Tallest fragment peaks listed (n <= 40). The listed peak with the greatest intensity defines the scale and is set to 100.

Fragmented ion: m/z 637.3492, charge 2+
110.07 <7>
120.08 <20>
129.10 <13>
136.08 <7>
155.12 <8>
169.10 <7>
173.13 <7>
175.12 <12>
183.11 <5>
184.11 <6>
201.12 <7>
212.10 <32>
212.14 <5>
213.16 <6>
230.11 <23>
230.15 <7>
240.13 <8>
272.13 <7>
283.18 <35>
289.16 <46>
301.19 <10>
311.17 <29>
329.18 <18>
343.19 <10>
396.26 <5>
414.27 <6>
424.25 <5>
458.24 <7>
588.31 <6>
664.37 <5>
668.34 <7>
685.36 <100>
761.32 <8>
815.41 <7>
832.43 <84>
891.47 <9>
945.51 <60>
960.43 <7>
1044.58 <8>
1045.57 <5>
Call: AGTVIFPAIDNR, 99%
Mods: none | Molecular formula: C57H92N16O17 | Monoisotopic mass: 1272.6826 Da | Matched intensity: 78% | Bonds covered: 7 of 11 | Protein: Uncharacterized protein (MEDL_51380, A0A8S3UDI1) | Organism: Mytilus edulis
What each peak is:
110.07 <7> (none)
120.08 <20> (F immonium)
129.10 <13> (none)
136.08 <7> (none)
155.12 <8> (none)
169.10 <7> (internal PA)
173.13 <7> (internal TV-28)
175.12 <12> (y1)
183.11 <5> (internal TV-18)
184.11 <6> (none)
201.12 <7> (internal TV)
212.10 <32> (b3-18)
212.14 <5> (none)
213.16 <6> (internal VI)
230.11 <23> (b3)
230.15 <7> (none)
240.13 <8> (none)
272.13 <7> (y2-17)
283.18 <35> (none)
289.16 <46> (y2)
301.19 <10> (a4)
311.17 <29> (b4-18)
329.18 <18> (b4)
343.19 <10> (y6^2+)
396.26 <5> (none)
414.27 <6> (none)
424.25 <5> (b5-18)
458.24 <7> (none)
588.31 <6> (y5)
664.37 <5> (none)
668.34 <7> (y6-17)
685.36 <100> (y6)
761.32 <8> (none)
815.41 <7> (y7-17)
832.43 <84> (y7)
891.47 <9> (none)
945.51 <60> (y8)
960.43 <7> (none)
1044.58 <8> (y9)
1045.57 <5> (none)

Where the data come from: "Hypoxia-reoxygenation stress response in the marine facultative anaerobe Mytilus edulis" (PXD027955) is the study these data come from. The sample material stems from Mytilus edulis. Sample conditions: material: digestive gland mitochondria; extract: phosphoprotein enrichment; treatment: hypoxia-reoxygenation (10 min anoxia, 15 min reoxygenation). Digestion enzyme: trypsin. The instrument was Q Exactive.